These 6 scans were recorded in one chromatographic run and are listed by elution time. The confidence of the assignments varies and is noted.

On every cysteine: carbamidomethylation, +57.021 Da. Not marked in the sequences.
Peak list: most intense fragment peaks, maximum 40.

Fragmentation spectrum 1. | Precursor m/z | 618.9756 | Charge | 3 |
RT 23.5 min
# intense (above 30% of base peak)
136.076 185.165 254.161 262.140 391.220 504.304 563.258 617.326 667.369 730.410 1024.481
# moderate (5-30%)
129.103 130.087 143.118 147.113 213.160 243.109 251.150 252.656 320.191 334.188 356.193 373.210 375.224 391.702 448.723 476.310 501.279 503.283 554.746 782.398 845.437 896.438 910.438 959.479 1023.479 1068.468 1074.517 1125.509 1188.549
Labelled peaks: 147.113 (y1); 262.140 (y2); 375.224 (y3); 503.283 (y4); 617.326 (y5); 730.410 (y6); 845.437 (y7); 959.479 (y8); 1188.549 (y10); 254.161 (b2); 391.220 (b3); 504.304 (b4); 252.656 (b4++); 667.369 (b5); 334.188 (b5++); 782.398 (b6); 391.702 (b6++); 896.438 (b7); 448.723 (b7++); 1125.509 (b9); 563.258 (b9++); 129.103 (y1-H2O); 130.087 (y1-NH3); 373.210 (b3-H2O); 554.746 (b9-NH3++); 476.310 (a4); 243.109 (int(NQ)); 251.150 (int(HL)); 356.193 (int(INQ)); 136.076 (imm Y)
Top hit: RPHLYN[+0.9840]NNDINQLDK
Estimated confidence: very likely, 90%
Lower-ranked matches: RPHLYNN[+0.9840]NDINQLDK (long shot, 10%)
The doubt is over which residue is modified.
Theoretical neutral mass: 1853.9020 Da
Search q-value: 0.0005
Species: Photorhabdus laumondii

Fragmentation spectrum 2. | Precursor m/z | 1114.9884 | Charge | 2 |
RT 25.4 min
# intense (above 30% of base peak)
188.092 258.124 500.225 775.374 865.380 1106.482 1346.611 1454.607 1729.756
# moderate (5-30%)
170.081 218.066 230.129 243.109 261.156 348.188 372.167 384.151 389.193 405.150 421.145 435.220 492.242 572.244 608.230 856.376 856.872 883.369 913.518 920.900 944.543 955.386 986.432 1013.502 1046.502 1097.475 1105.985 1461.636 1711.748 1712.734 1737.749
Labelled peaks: 261.156 (y2); 348.188 (y3); 435.220 (y4); 492.242 (y5); 775.374 (y7); 1046.502 (y9); 1346.611 (y12); 1461.636 (y13); 1729.756 (y16); 865.380 (y16++); 986.432 (y18++); 258.124 (b2); 372.167 (b3); 500.225 (b4); 883.369 (b8); 1454.607 (b13); 1737.749 (b15); 1711.748 (y16-H2O); 1712.734 (y16-NH3); 856.376 (y16-H2O++); 856.872 (y16-NH3++); 920.900 (y17-NH3++); 230.129 (a2); 1105.985 (prec-H2O++); 1106.482 (prec-NH3++); 243.109 (int(NQ)); 384.151 (int(PGNN[+0.9840]))
Top hit: AWNQPGNN[+0.9840]GQDRDPWGSSNK
Estimated confidence: near certain, 99%
Theoretical neutral mass: 2227.9631 Da
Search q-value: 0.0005
Species: Photorhabdus laumondii

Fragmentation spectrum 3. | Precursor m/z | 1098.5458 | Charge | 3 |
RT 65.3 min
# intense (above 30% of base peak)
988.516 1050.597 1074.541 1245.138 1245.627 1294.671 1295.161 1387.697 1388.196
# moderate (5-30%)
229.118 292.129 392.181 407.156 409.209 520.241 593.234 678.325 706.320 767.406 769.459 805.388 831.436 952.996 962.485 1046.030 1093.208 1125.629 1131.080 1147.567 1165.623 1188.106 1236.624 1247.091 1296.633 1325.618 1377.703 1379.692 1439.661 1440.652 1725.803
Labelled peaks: 767.406 (y7); 1050.597 (y10); 1165.623 (y11); 1377.703 (y13); 831.436 (y16++); 952.996 (y19++); 988.516 (y20++); 1046.030 (y21++); 1074.541 (y22++); 1131.080 (y23++); 1188.106 (y24++); 1294.671 (y26++); 1387.697 (y27++); 229.118 (b2); 392.181 (b3); 520.241 (b4); 706.320 (b5); 805.388 (b6); 678.325 (a5); 292.129 (int(YQ)); 407.156 (int(DYQ)); 593.234 (int(DYQW)); 1295.161 (y26++ isotope); 1388.196 (y27++ isotope)
Top hit: LDYQWVNNIGDAGSVGARPDN[+0.9840]GLLSVGVSYR
Estimated confidence: near certain, 99%
Theoretical neutral mass: 3292.6113 Da
Species: Photorhabdus laumondii

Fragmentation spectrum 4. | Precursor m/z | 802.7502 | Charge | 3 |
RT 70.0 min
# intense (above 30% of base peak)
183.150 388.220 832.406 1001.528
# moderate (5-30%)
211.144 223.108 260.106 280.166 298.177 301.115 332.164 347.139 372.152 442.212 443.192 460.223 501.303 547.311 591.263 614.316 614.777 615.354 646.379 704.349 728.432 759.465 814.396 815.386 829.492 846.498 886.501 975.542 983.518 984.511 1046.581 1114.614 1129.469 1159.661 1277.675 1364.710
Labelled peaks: 388.220 (y4); 501.303 (y5); 728.432 (y7); 886.501 (y9); 1001.528 (y10); 1114.614 (y11); 1277.675 (y12); 1364.710 (y13); 260.106 (b2); 347.139 (b3); 460.223 (b4); 591.263 (b5); 704.349 (b6); 832.406 (b7); 983.518 (y10-H2O); 442.212 (b4-H2O); 443.192 (b4-NH3); 814.396 (b7-H2O); 815.386 (b7-NH3); 183.150 (int(PI-CO)); 211.144 (int(PI)); 280.166 (int(PIS-H2O)); 298.177 (int(PIS)); 332.164 (int(SLM)); 984.511 (y10-H2O isotope)
Top hit: MQSLMLQPISYIN[+0.9840]GTINLPGSK
Estimated confidence: near certain, 99%
Theoretical neutral mass: 2405.2335 Da
Species: Photorhabdus laumondii

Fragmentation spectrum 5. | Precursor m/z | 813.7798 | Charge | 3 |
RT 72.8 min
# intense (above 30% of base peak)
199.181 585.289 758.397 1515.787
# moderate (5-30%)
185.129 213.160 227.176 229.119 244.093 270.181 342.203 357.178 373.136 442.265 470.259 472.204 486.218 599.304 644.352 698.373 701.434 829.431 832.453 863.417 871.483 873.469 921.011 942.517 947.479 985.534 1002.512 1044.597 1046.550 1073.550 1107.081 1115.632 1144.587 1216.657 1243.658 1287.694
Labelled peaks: 832.453 (y7); 947.479 (y8); 1046.550 (y9); 1216.657 (y11); 1287.694 (y12); 644.352 (y12++); 1515.787 (y14); 758.397 (y14++); 871.483 (y16++); 921.011 (y17++); 985.534 (y18++); 1107.081 (y21++); 227.176 (b2); 342.203 (b3); 470.259 (b5); 599.304 (b6); 698.373 (b7); 199.181 (a2); 442.265 (a5); 213.160 (int(VL)); 229.119 (int(IN[+0.9840])); 244.093 (int(N[+0.9840]GA)); 270.181 (int(GLV)); 357.178 (int(IN[+0.9840]GA)); 373.136 (int(N[+0.9840]GAE))
Top hit: LIN[+0.9840]GAEVLIPMAGLVDKEAELSR
Estimated confidence: near certain, 98%
Theoretical neutral mass: 2438.3091 Da
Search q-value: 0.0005
Species: Photorhabdus laumondii

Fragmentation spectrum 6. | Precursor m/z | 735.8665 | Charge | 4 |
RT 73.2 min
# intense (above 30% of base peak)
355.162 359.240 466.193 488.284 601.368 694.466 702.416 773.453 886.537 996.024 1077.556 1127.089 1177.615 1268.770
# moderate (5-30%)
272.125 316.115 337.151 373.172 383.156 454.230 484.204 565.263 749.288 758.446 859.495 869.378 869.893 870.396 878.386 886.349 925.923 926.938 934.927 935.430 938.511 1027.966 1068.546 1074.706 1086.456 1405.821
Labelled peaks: 359.240 (y3); 488.284 (y4); 601.368 (y5); 702.416 (y6); 773.453 (y7); 886.537 (y8); 1268.770 (y12); 1405.821 (y13); 938.511 (y17++); 996.024 (y18++); 1077.556 (y19++); 1127.089 (y20++); 1177.615 (y21++); 316.115 (b3); 1027.966 (b19++); 1068.546 (y19-H2O++); 272.125 (int(N[+0.9840]GV)); 373.172 (int(N[+0.9840]GVT))
Top hit: GEEN[+0.9840]GVTVYDDFAHHPTAILATLEALR
Estimated confidence: long shot, 30%

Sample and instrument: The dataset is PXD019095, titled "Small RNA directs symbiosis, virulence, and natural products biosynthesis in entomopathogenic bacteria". Sample organism: Photorhabdus laumondii. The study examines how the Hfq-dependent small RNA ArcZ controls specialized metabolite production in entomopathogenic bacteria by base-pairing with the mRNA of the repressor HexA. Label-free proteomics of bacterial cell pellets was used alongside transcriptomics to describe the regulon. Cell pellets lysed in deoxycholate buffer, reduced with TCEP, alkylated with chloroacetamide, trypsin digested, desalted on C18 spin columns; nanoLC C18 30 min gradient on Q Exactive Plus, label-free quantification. The peptides result from digestion with trypsin.